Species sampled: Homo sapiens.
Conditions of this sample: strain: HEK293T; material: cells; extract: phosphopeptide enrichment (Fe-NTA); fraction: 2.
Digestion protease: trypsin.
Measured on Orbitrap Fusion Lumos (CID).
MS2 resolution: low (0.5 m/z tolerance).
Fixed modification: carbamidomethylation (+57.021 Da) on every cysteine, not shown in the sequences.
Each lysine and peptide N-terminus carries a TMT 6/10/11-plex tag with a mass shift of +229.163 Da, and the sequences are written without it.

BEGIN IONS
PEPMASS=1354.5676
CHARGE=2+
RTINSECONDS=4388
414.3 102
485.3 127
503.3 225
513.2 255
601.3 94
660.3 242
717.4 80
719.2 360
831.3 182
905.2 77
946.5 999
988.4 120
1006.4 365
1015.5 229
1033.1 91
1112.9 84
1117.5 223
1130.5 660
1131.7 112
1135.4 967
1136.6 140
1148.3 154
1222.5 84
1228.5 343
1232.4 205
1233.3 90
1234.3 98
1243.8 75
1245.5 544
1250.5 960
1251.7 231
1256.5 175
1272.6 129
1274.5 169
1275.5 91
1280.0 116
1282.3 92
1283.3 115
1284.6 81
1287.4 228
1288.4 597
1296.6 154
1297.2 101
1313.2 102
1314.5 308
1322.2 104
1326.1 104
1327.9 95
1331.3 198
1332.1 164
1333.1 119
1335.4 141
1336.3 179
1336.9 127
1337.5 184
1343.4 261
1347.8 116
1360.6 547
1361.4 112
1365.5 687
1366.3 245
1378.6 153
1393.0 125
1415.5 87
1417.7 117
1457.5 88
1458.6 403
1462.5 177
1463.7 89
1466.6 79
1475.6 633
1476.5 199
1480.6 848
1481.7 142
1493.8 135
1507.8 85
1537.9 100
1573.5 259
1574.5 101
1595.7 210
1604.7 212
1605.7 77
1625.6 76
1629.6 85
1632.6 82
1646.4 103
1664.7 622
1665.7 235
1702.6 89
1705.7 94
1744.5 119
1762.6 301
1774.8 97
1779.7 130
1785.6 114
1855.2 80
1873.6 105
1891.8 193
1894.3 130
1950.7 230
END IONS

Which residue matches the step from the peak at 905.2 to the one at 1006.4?
The spacing of 101.2 matches threonine (T), whose residue mass is 101.0.

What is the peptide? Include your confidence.
1) PSVFGNDS(ph)DDDDETSVSESLQR, almost certain, 99%

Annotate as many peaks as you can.
ion	m/z
y4	503.3
y6	719.2
y8	905.2
y9	1006.4
y10	1135.4
y11	1250.5
y12	1365.5
y13	1480.6
y14	1595.7
y15	1762.6
b2	414.3
b3	513.2
b4	660.3
b5	717.4
b6	831.3
b7	946.5
b9	1228.5
b10	1343.4
b11	1458.6
b12	1573.5
b13	1702.6
y9-H2O	988.4
y10-H2O	1117.5
y15-H3PO4	1664.7
y16-H3PO4	1779.7
y18-H3PO4	1950.7
b8-H3PO4	1015.5
b9-H3PO4	1130.5
b10-H3PO4	1245.5
b11-H3PO4	1360.6
b12-H3PO4	1475.6
b13-H3PO4	1604.7
b14-H3PO4	1705.7
b14-H2O	1785.6
b15-NH3	1873.6
b16-H3PO4	1891.8
a3 or y4-H2O	485.3
b9-H3PO4 isotope	1131.7
y10 isotope	1136.6
y11 isotope	1251.7
b11-H3PO4 isotope	1361.4
b12-H3PO4 isotope	1476.5
y13 isotope	1481.7
b12 isotope	1574.5
b13-H3PO4 isotope	1605.7
y15-H3PO4 isotope	1665.7

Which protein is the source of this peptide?
Nuclear speckle splicing regulatory protein 1 (NSRP1, Q9H0G5), residues 26 to 47.

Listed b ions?
b2, b3, b4, b5, b6, b7, b9, b10, b11, b12 and b13.

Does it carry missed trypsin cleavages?
No.

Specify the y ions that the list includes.
y4, y6, y8, y9, y10, y11, y12, y13, y14 and y15.